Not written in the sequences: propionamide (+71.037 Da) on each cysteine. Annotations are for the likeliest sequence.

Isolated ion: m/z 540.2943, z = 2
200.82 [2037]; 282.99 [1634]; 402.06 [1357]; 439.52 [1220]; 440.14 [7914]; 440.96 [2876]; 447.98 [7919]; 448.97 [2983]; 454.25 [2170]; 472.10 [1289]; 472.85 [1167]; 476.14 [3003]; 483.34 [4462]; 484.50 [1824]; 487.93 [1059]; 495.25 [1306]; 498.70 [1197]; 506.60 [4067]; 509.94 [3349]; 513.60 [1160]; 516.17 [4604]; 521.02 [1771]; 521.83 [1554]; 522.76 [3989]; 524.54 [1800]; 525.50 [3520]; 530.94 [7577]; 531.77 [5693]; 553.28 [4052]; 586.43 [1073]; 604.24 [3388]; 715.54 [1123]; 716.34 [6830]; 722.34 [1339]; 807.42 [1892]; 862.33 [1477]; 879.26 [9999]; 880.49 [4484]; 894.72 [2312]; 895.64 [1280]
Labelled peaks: 454.25 y(4); 553.28 y(5); 716.34 y(6); 879.26 y(7); 440.14 y(7)^2; 862.33 b(7); 530.94 precursor-18^2
Sequence: SLYYVVHAK
Est. probability: 98%
Not ruled out: -
Mods: none
Error: -6.6 ppm
Backbone bonds with an ion: 5 of 8
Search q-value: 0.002
Protein: Cytochrome c3 family protein (Defa_01760, A0ABQ0E4Q9)
Protein's organism: Desulfovibrio falkowii
Neutral mass: 1078.574 Da
Order not fixed by the main ion series: S1-L2, V6-H7, A8-K9

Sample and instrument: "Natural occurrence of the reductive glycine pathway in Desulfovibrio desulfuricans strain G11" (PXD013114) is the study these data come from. Sample: Desulfovibrio falkowii. Experimental condition: strain: G11 (DSM 7057); material: cells; medium: heterotrophic (acetate/H2/CO2/sulphate); time: late exponential phase. enzyme=trypsin. Fragmentation by CID; spectra measured on LTQ Orbitrap. Fragment masses are of low resolution, good to about 0.5 m/z.